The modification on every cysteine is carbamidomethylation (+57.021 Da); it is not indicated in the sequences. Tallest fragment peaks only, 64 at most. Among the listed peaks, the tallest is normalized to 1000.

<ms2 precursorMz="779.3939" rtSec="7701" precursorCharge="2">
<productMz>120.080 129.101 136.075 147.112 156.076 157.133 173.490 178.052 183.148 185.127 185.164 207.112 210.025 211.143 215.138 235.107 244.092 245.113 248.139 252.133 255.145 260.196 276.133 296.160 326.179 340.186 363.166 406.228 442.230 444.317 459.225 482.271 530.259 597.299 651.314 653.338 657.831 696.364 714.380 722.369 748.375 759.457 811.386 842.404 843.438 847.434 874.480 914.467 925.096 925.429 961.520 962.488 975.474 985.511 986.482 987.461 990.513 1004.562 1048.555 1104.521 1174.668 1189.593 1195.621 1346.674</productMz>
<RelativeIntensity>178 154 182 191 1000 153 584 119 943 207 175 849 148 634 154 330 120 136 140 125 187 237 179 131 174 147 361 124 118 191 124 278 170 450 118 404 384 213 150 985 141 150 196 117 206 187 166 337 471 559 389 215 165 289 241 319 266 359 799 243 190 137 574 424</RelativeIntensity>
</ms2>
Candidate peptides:
1. SFQFSSDSEVAILK 0.99
PTMs: none; Elemental formula: C70H108N16O24; Monoisotopic mass: 1556.7722 Da; Mass error: +0.6 ppm; Matched intensity: 26%; Bond coverage: 9 of 13; Protein: High affinity immunoglobulin gamma Fc receptor I (Fcgr1, P26151); Location: 153-166; Observed mass: 1556.773 Da; Residues the ladder does not order: S1-F2, S8-V10, A11-I12
Annotated peaks:
- 120.080: F immonium
- 129.101: y1-H2O
- 147.112: y1
- 207.112: a2
- 235.107: b2
- 260.196: y2
- 363.166: b3
- 444.317: y4
- 653.338: y12-H2O^2
- 759.457: y7
- 874.480: y8
- 961.520: y9
- 1048.555: y10
- 1195.621: y11

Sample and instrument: The sample is from Mus musculus. Digestion of the proteins employed trypsin. The spectra come from Orbitrap Fusion Lumos, and fragmentation was by HCD.